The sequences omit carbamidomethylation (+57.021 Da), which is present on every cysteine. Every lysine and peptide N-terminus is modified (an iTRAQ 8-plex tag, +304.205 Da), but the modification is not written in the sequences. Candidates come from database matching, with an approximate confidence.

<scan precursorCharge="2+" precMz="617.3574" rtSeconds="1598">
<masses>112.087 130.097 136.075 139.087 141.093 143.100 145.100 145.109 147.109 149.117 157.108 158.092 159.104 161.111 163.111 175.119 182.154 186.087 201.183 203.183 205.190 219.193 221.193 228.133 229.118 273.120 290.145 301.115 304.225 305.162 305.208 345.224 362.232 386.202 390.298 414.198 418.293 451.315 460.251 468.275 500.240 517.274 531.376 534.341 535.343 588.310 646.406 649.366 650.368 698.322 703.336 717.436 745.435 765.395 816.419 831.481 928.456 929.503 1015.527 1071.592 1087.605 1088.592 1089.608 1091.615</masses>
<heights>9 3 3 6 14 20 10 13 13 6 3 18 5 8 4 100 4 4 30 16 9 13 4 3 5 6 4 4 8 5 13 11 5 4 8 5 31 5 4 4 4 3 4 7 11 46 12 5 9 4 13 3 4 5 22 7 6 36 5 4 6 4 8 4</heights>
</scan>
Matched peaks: [(175.119, "y1"), (290.145, "y2"), (517.274, "y4"), (588.310, "y5"), (703.336, "y6"), (816.419, "y7"), (418.293, "b1"), (531.376, "b2"), (646.406, "b3"), (717.436, "b4"), (831.481, "b5"), (157.108, "y1-H2O"), (158.092, "y1-NH3"), (273.120, "y2-NH3"), (386.202, "y3-NH3"), (500.240, "y4-NH3"), (390.298, "a1"), (186.087, "int. AN"), (228.133, "int. NL"), (229.118, "int. LD"), (301.115, "int. DAN"), (414.198, "int. LDAN"), (112.087, "immonium R-NH3")]
Best candidate: ILDANLDR
Estimated confidence: almost certain, 99%
Theoretical neutral mass: 1232.7032 Da
Error: -2.4 ppm
Explained intensity: 47%
Bonds covered: 7 of 7
Taxon: Microcystis aeruginosa
Stretches of unproven order: none

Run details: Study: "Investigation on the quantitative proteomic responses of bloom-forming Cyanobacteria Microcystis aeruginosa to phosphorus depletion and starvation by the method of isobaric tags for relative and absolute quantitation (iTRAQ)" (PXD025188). Derived from Microcystis aeruginosa. Sample details: strain: FACHB-905; material: cells; medium: BG-11 with varied phosphorus; time: 7 days; mixed conditions: phosphorus 5.4 mg/L (2 replicates), 0.054 mg/L (3 replicates), 0 mg/L (3 replicates); fraction: SCX fraction 5. Cleavage enzyme: trypsin. Data were collected with HCD fragmentation on Q Exactive HF.